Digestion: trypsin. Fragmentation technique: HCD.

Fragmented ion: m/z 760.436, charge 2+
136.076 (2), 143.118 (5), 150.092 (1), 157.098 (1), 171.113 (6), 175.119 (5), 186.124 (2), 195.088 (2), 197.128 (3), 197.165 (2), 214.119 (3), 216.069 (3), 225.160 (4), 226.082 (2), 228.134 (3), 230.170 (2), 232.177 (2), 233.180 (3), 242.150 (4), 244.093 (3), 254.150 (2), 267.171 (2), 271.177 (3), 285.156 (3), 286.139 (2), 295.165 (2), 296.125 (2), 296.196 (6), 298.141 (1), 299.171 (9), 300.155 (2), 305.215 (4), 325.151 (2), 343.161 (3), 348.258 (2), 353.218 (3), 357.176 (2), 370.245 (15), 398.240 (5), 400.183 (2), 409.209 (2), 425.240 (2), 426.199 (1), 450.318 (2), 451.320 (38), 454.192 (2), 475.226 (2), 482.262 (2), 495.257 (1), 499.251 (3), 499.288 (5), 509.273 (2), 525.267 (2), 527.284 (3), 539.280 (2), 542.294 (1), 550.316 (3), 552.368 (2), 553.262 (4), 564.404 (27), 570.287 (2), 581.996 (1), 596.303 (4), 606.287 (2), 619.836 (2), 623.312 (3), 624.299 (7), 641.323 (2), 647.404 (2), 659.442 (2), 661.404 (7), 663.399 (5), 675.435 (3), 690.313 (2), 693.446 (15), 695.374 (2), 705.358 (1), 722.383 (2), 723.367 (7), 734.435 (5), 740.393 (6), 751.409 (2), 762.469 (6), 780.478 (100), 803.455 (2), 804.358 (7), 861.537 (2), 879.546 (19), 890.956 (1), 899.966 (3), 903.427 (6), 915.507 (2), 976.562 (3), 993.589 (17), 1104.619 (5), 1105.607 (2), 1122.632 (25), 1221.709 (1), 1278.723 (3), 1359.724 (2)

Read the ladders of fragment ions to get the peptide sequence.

For the precursor at m/z 760.436 in charge state 2+, the neutral mass is 1518.857 Da.

y series, C-terminal residue first, counted from water plus a proton (19.018):
y1 451.320: +432.302 = K(+304.21)
y2 564.404: +113.084 = L/I
y3 693.446: +129.042 = E
y4 780.478: +87.032 = S
y5 879.546: +99.068 = V
y6 993.589: +114.043 = N
y7 1122.632: +129.043 = E
y8 1221.709: +99.077 = V
y9 1278.723: +57.014 = G
Last y ion to MH+: 241.14 = perhaps L/I + Q (order unknown)

Start at 1.007 (a proton) and follow the b series from the N-terminus:
b2 171.113: +170.106 = perhaps A + V, or G + L/I (order unknown)
b3 242.150: +71.037 = A
b4 299.171: +57.021 = G
b5 398.240: +99.069 = V
b6 527.284: +129.044 = E
b7 641.323: +114.039 = N
b8 740.393: +99.070 = V

Reading, N- to C-terminus: <gap 170.106>AGVENVSELK(+304.21) (unresolved stretches are given as masses). Each L may be isoleucine.

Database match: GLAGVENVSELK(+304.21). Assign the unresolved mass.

170.106 = GL (calculated 170.106)
Peptide mass: 1518.858 Da (calculated).

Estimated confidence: 0.99
Fragment assignments: 780.478 is y4, 451.320 is y1, 564.404 is y2, 1122.632 is y7, 879.546 is y5, 993.589 is y6, 370.245 is a5, 693.446 is y3, 299.171 is b4, 624.299 is b7-NH3, 723.367 is b8-NH3, 762.469 is y4-H2O, 740.393 is b8, 171.113 is b2, 143.118 is a2, 1104.619 is y7-H2O, 398.240 is b5, 499.288 is a6, 305.215 is whole tag, 242.150 is b3, 1278.723 is y9, 675.435 is y3-H2O, 343.161 is int. VEN, 214.119 is int. NV, 228.134 is int. AGV, 244.093 is int. EN, 623.312 is b7-H2O, 976.562 is y6-NH3, 527.284 is b6, 271.177 is a4, 226.082 is int. EN-H2O, 509.273 is b6-H2O, 641.323 is b7, 1105.607 is y7-NH3, 400.183 is int. GVEN, 357.176 is int. AGVE, 186.124 is int. NV-CO, 286.139 is int. GVE, 861.537 is y5-H2O, 325.151 is int. VEN-H2O, 722.383 is b8-H2O, 1221.709 is y8, 157.098 is int. GV